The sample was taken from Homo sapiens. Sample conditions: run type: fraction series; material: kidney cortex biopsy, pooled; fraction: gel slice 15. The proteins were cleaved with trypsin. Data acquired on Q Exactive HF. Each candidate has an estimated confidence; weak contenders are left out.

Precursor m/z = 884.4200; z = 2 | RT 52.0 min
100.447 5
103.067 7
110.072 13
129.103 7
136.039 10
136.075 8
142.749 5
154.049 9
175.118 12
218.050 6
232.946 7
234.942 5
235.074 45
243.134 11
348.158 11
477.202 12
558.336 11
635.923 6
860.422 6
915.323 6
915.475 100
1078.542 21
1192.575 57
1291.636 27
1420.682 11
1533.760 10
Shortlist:
1. SM[Oxidation]LEVNYPMENGIVR: near certain
PTMs: oxidation on M2; Elemental formula: C75H122N20O25S2; Theoretical neutral mass: 1766.8331 Da; Precursor mass error: -4.4 ppm; Explained intensity: 79%; Backbone bonds with an ion: 8 of 14; Protein: Actin-related protein 2 (ACTR2, P61160); Location: 66-80; Taxon: Homo sapiens; Stretches of unproven order: S1-M2, P8-E10, N11-V14
Annotated peaks:
175.12  y1 +R
558.34  y5
915.48  y8 +PME
1078.54  y9 +Y
1192.58  y10 +N
1291.64  y11 +V
1420.68  y12 +E
1533.76  y13 +L
235.07  b2 +SM[Oxidation]
348.16  b3 +L
477.20  b4 +E
243.13  internal LE
136.08  imm. Y